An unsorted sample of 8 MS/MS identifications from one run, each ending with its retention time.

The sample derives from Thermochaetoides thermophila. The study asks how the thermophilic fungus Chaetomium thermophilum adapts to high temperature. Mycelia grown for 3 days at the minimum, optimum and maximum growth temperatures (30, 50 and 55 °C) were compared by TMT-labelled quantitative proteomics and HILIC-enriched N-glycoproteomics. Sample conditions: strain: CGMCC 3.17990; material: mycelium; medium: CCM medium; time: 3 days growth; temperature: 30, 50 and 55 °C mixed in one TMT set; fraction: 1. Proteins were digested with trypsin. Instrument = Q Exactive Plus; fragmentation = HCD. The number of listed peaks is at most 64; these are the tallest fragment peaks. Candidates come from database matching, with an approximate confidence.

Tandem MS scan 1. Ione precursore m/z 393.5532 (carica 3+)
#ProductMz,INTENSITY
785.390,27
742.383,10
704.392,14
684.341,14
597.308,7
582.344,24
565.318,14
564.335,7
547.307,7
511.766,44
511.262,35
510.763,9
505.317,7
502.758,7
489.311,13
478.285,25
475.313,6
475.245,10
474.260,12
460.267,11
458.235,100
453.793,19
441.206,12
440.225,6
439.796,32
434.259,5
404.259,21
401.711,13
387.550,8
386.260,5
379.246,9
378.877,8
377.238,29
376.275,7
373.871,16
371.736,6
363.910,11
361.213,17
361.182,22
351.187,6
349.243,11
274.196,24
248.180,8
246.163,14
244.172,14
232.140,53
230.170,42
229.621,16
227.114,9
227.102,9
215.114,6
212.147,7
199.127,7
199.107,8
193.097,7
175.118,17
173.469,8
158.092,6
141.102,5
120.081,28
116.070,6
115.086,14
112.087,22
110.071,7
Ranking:
- (+229.16)-FTSRPEGR (very high, 99%)
Fragment assignments: 112.087 = imm(R-NH3), 120.081 = imm(F), 158.092 = y1-NH3, 175.118 = y1, 199.107 = int. PE-CO, 215.114 = y2-NH3, 227.102 = int. PE, 229.621 = y4^2, 230.170 = cleaved tag, 232.140 = y2, 349.243 = a1, 351.187 = y6^2, 361.182 = y3, 361.213 = b4^2, 377.238 = b1, 387.550 = precursor-H2O^3, 401.711 = y7^2, 440.225 = y4-H2O, 441.206 = y4-NH3, 458.235 = y4, 474.260 = b6^2, 478.285 = b2, 547.307 = b3-H2O, 565.318 = b3, 597.308 = y5-NH3, 684.341 = y6-NH3, 704.392 = b4-NH3, 785.390 = y7-NH3
Recorded at 8.6 min

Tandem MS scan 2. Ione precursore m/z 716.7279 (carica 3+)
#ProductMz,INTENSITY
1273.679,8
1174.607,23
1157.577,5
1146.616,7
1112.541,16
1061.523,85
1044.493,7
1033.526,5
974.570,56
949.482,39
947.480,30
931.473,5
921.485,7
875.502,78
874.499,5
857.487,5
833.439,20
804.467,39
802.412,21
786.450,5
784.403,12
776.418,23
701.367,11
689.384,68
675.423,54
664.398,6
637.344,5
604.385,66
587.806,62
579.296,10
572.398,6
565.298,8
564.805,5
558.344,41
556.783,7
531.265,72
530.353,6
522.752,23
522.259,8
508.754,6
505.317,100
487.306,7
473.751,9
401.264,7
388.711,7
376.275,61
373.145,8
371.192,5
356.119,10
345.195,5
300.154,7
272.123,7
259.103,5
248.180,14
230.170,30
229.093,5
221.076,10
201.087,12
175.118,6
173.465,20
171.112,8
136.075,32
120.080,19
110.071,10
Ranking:
- (+229.16)-GTGLMSGNNIVAEAVEK(+229.16) (very high, 99%)
Fragment assignments: 171.112 = int. GL, 201.087 = int. AE, 229.093 = int. NN, 230.170 = cleaved tag, 259.103 = int. SGN, 272.123 = int. AEA, 300.154 = int. VAE, 371.192 = int. VAEA, 373.145 = int. SGNN, 376.275 = y1, 487.306 = y2-H2O, 505.317 = y2, 530.353 = a4, 558.344 = b4, 604.385 = y3, 675.423 = y4, 689.384 = b5, 776.418 = b6, 786.450 = y5-H2O, 804.467 = y5, 833.439 = b7, 857.487 = y6-H2O, 875.502 = y6, 947.480 = b8, 974.570 = y7, 1033.526 = a9, 1044.493 = b9-NH3, 1061.523 = b9, 1146.616 = a10, 1157.577 = b10-NH3, 1174.607 = b10, 1273.679 = b11
Recorded at 27.8 min

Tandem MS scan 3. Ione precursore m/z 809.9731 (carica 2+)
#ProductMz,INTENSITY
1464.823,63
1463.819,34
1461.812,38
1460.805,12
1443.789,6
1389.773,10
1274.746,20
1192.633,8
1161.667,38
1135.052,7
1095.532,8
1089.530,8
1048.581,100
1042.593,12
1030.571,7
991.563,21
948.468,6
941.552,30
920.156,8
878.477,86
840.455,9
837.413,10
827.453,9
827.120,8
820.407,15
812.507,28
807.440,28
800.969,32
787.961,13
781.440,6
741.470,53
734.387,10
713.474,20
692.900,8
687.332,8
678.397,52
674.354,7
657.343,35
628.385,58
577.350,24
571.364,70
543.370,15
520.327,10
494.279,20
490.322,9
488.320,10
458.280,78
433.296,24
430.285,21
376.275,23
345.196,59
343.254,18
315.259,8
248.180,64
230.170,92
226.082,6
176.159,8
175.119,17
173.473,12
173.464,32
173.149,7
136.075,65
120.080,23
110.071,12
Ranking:
- (+229.16)-DLIGIAETGSGK(+229.16) (very high, 99%)
Fragment assignments: 230.170 = cleaved tag, 345.196 = b1, 376.275 = y1, 430.285 = a2, 433.296 = y2, 458.280 = b2, 520.327 = y3, 543.370 = a3, 571.364 = b3, 577.350 = y4, 628.385 = b4, 678.397 = y5, 713.474 = a5, 741.470 = b5, 800.969 = precursor-H2O^2, 807.440 = y6, 812.507 = b6, 878.477 = y7, 941.552 = b7, 991.563 = y8, 1030.571 = y9-H2O, 1042.593 = b8, 1048.581 = y9, 1161.667 = y10, 1274.746 = y11
Recorded at 24.4 min

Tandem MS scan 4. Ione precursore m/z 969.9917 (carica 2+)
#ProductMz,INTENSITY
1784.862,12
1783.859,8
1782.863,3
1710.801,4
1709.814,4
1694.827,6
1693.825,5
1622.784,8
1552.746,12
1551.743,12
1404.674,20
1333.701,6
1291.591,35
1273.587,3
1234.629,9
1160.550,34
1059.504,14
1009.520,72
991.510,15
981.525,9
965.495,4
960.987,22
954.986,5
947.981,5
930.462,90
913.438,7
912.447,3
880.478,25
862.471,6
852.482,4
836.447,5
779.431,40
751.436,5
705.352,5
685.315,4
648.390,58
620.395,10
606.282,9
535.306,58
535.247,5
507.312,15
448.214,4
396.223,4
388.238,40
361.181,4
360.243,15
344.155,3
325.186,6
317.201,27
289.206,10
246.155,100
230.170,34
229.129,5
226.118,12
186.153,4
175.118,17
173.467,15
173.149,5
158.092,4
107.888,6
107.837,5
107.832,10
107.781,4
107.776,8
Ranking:
- (+229.16)-SAFLMTEPQVASSDAR (very high, 99%)
Fragment assignments: 158.092 = y1-NH3, 175.118 = y1, 226.118 = int. PQ, 229.129 = y2-NH3, 230.170 = cleaved tag, 246.155 = y2, 289.206 = a1, 317.201 = b1, 325.186 = int. PQV, 344.155 = y3-NH3, 360.243 = a2, 361.181 = y3, 388.238 = b2, 396.223 = int. PQVA, 448.214 = y4, 507.312 = a3, 535.247 = y5, 535.306 = b3, 606.282 = y6, 620.395 = a4, 648.390 = b4, 705.352 = y7, 751.436 = a5, 779.431 = b5, 852.482 = a6, 862.471 = b6-H2O, 880.478 = b6, 912.447 = y9-H2O, 913.438 = y9-NH3, 930.462 = y9, 960.987 = precursor-H2O^2, 981.525 = a7, 991.510 = b7-H2O, 1009.520 = b7, 1059.504 = y10, 1160.550 = y11, 1234.629 = b9, 1273.587 = y12-H2O, 1291.591 = y12, 1333.701 = b10, 1404.674 = y13, 1551.743 = y14, 1552.746 = y14 M+1, 1622.784 = y15, 1693.825 = b14, 1694.827 = b14 M+1
Recorded at 23.3 min

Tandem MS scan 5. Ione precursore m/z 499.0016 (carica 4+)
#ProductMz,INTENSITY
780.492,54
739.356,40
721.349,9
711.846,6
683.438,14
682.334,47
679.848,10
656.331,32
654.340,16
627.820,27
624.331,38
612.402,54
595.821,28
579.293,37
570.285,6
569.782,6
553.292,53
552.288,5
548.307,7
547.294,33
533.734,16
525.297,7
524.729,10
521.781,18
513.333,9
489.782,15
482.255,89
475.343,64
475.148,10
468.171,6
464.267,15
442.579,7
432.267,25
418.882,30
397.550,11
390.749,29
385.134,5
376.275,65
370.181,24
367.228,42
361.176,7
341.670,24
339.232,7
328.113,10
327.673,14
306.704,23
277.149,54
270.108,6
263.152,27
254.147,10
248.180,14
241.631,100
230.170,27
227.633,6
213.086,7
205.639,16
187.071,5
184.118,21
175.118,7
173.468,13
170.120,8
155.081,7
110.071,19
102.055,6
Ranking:
- (+229.16)-HDAEGPDDM(+15.99)PAHVK(+229.16) (very high, 99%)
Fragment assignments: 102.055 = imm(E), 110.071 = imm(H), 155.081 = int. GP, 184.118 = b1^2, 187.071 = int. DA, 213.086 = int. PD, 230.170 = cleaved tag, 241.631 = b2^2, 270.108 = int. GPD, 277.149 = b3^2, 306.704 = y3^2, 328.113 = int. PDD, 339.232 = a1, 341.670 = b4^2, 361.176 = b5-H2O^2, 367.228 = b1, 370.181 = b5^2, 376.275 = y1, 385.134 = int. GPDD, 390.749 = y5^2, 418.882 = y9^3, 432.267 = y6-CH4SO^2, 464.267 = y6^2, 475.148 = int. PDDM(+15.99), 475.343 = y2, 482.255 = b2, 489.782 = y7-CH4SO^2, 521.781 = y7^2, 524.729 = b8-H2O^2, 525.297 = a3, 533.734 = b8^2, 547.294 = y8-CH4SO^2, 553.292 = b3, 570.285 = y8-H2O^2, 579.293 = y8^2, 595.821 = y9-CH4SO^2, 612.402 = y3, 624.331 = y10-CH4SO^2, 627.820 = y9^2, 654.340 = a4, 656.331 = y10^2, 682.334 = b4, 683.438 = y4, 711.846 = y11-H2O^2, 721.349 = b5-H2O, 739.356 = b5, 780.492 = y5
Recorded at 7.7 min

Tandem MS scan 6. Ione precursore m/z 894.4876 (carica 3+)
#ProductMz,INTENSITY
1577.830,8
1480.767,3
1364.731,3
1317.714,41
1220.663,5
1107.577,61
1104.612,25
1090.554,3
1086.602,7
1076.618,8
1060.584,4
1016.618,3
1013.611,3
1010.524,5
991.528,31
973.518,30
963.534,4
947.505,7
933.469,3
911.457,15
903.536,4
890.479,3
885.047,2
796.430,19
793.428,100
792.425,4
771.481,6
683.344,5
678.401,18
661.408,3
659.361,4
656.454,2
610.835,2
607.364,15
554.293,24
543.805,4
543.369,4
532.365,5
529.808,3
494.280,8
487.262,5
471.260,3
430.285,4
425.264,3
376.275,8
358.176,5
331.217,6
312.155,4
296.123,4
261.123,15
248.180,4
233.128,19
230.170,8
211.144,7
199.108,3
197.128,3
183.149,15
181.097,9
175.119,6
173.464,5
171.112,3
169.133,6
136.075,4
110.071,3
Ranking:
- (+229.16)-TYIADPTLPYPLPVDLEELHR (high, 90%)
Fragment assignments: 110.071 = imm(H), 136.075 = imm(Y), 169.133 = int. PV-CO, 171.112 = int. PT-CO, 175.119 = y1, 181.097 = int. PT-H2O, 183.149 = int. LP-CO, 197.128 = int. PV, 199.108 = int. PT, 211.144 = int. LP, 230.170 = cleaved tag, 233.128 = int. PY-CO, 261.123 = int. PY, 312.155 = int. PVD, 331.217 = b1, 358.176 = int. PYP, 425.264 = y3, 471.260 = int. LPYP, 494.280 = b2, 554.293 = y9^2, 607.364 = b3, 610.835 = y10^2, 659.361 = y11^2, 678.401 = b4, 683.344 = y5, 793.428 = b5, 796.430 = y6, 890.479 = b6, 911.457 = y7, 963.534 = a7, 973.518 = b7-H2O, 991.528 = b7, 1010.524 = y8, 1076.618 = a8, 1086.602 = b8-H2O, 1090.554 = y9-NH3, 1104.612 = b8, 1107.577 = y9, 1220.663 = y10, 1317.714 = y11, 1364.731 = b10, 1480.767 = y12, 1577.830 = y13
Further peaks fit a co-eluting peptide: (+229.16)-TVILDIEIEGVK(+229.16), 2+, precursor 894.05. Ions: 376.275 = y1, 430.285 = b2, 532.365 = y3, 543.369 = b3, 656.454 = b4, 661.408 = y4, 771.481 = b5, 903.536 = y6, 1013.611 = b7, 1016.618 = y7
Recorded at 32.4 min

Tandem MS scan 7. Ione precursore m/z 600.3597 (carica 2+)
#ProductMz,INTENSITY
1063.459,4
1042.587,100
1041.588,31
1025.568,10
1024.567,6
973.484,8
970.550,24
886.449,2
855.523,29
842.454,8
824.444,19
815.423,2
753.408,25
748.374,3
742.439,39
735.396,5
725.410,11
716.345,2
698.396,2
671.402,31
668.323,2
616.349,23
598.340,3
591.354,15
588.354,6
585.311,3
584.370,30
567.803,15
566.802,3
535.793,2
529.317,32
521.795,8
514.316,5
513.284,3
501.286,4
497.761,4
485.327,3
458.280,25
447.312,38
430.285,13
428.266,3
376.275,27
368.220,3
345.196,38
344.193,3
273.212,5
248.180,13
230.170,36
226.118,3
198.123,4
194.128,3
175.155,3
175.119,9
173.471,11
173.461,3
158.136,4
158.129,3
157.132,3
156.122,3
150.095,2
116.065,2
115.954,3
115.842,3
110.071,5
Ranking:
- (+229.16)-DIASHAK(+229.16) (very high, 99%)
Fragment assignments: 110.071 = imm(H), 230.170 = cleaved tag, 345.196 = b1, 376.275 = y1, 428.266 = y6^2, 430.285 = a2, 447.312 = y2, 458.280 = b2, 529.317 = b3, 584.370 = y3, 588.354 = a4, 591.354 = precursor-H2O^2, 598.340 = b4-H2O, 616.349 = b4, 671.402 = y4, 725.410 = y5-NH3, 735.396 = b5-H2O, 742.439 = y5, 753.408 = b5, 824.444 = b6, 855.523 = y6
Recorded at 8.8 min

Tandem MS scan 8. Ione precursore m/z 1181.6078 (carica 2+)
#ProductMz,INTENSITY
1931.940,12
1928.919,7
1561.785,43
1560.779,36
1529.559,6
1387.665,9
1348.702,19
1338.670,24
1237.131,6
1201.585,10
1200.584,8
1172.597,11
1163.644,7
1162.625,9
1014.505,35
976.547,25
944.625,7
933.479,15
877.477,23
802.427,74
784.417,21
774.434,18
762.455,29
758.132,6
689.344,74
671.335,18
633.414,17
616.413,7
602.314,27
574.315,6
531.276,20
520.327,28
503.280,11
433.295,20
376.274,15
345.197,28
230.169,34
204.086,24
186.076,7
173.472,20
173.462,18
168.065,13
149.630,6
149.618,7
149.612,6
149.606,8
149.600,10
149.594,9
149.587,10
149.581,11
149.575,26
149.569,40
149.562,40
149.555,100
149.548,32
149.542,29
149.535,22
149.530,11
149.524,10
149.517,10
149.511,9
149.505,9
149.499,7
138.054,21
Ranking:
- (+229.16)-DWASLPDWWVDELSGK(+229.16) (very high, 99%)
Fragment assignments: 230.169 = cleaved tag, 345.197 = b1, 376.274 = y1, 433.295 = y2, 503.280 = a2, 520.327 = y3, 531.276 = b2, 574.315 = a3, 602.314 = b3, 633.414 = y4, 671.335 = b4-H2O, 689.344 = b4, 762.455 = y5, 774.434 = a5, 784.417 = b5-H2O, 802.427 = b5, 877.477 = y6, 976.547 = y7, 1014.505 = b7, 1162.625 = y8, 1172.597 = precursor-H2O^2, 1200.584 = b8, 1201.585 = b8 M+1, 1348.702 = y9, 1560.779 = y11, 1561.785 = y11 M+1
Recorded at 36.7 min